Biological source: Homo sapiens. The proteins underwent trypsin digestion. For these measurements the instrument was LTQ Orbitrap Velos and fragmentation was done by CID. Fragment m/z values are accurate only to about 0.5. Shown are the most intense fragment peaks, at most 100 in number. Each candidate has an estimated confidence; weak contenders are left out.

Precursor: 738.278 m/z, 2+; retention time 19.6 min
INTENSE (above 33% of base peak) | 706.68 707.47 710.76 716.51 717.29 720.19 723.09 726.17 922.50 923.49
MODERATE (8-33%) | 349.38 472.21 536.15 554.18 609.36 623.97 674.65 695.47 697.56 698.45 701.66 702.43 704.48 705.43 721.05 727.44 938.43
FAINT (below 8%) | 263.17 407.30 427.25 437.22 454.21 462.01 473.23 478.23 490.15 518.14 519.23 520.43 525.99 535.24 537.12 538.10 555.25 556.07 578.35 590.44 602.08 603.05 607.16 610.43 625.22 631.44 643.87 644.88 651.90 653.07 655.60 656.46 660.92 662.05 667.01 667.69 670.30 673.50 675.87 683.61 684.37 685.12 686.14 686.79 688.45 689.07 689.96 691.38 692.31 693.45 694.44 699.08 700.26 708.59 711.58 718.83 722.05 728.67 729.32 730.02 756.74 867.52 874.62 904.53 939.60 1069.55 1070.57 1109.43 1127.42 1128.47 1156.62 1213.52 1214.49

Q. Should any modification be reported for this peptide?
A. Yes, the peptide bears oxidation on M1 and oxidation on M5.

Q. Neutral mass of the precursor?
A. (m/z − 1.00728) × 2 = 1474.541 Da.

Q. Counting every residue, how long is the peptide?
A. A total of 13 residues.

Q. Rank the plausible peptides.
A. M(+15.99)DGSM(+15.99)PSEMESSR
Confidence: almost certain

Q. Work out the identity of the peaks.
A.
b2 263.17
y3 349.38
b4 407.30
y4 478.23
b5-H2O 536.15
b5-H2O M+1 537.12
b5 554.18
b5 M+1 555.25
y5 609.36
y5 M+1 610.43
y8-H2O 904.53
y8 922.50
y8 M+1 923.49
y9 1069.55
y9 M+1 1070.57
b10-H2O 1109.43
b10 1127.42
b10 M+1 1128.47
y10 1156.62
y11 1213.52

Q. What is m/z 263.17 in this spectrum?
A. Identity of m/z 263.17: b2 - the first 2 residues (MD), charge 1+.